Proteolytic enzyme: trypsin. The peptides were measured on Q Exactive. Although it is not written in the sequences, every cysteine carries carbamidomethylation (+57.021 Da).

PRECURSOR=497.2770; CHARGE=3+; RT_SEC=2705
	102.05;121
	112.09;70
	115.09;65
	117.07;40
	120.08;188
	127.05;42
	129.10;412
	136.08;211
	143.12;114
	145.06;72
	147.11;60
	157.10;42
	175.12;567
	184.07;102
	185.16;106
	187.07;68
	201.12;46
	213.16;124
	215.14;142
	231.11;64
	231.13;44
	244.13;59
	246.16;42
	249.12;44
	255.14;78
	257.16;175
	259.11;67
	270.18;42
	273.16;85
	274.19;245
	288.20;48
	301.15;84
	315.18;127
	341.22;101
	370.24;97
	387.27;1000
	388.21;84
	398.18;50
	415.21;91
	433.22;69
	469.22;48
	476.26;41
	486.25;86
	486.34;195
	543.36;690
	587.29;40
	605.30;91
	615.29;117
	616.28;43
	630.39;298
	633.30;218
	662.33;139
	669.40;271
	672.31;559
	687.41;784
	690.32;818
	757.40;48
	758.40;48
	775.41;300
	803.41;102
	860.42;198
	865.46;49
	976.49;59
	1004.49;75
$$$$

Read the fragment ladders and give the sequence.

The precursor at m/z 497.2770 with charge 3+ has a neutral mass of 1488.809 Da.

y ions in order from the C-terminus, measured from water plus a proton (19.018):
y1 175.12: +156.10 = R
y2 274.19: +99.07 = V
y3 387.27: +113.08 = L/I
y4 486.34: +99.07 = V
y5 543.36: +57.02 = G
y6 630.39: +87.03 = S
y7 687.41: +57.02 = G
The gap from the last y ion to the whole peptide (MH+) is 802.41, which corresponds to an unassigned stretch

b series, reading in from the N-terminus, initial value a proton (1.007):
b 433.22: +432.21 = an unassigned stretch
b 633.30: +200.08 = possibly A + E (order not shown)
b 690.32: +57.02 = G
b 803.41: +113.09 = L/I
b 860.42: +57.01 = G
b 1004.49: +144.07 = possibly G + S (order not shown)

Sequence with mass gaps: <432.21><200.08>GLGSGVLVR. Mass does not tell L from I, so L stands for either.

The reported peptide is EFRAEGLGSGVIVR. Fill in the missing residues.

432.21: EFR, 432.212 by calculation
200.08: AE, 200.080 by calculation
Total: 1488.805 Da calculated, 1488.809 Da from the precursor.

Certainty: 99%
Ions assigned: 102.05 a1, 112.09 R-NH3 immonium, 117.07 int GS-CO, 120.08 F immonium, 127.05 int GS-H2O, 129.10 int GV-CO, 145.06 int GS, 157.10 int GV, 175.12 y1, 185.16 int VI-CO, 187.07 int EG, 213.16 int VI, 244.13 int SGV, 249.12 a2, 257.16 y2-NH3, 259.11 b2-H2O, 270.18 int GVI, 274.19 y2, 301.15 int GSGV, 370.24 y3-NH3, 387.27 y3, 415.21 b3-H2O, 433.22 b3, 486.25 b4-H2O, 486.34 y4, 543.36 y5, 605.30 a5, 615.29 b5-H2O, 616.28 b5-NH3, 630.39 y6, 633.30 b5, 662.33 a6, 669.40 y7-H2O, 672.31 b6-H2O, 687.41 y7, 690.32 b6, 775.41 a7, 803.41 b7, 860.42 b8, 976.49 a10, 1004.49 b10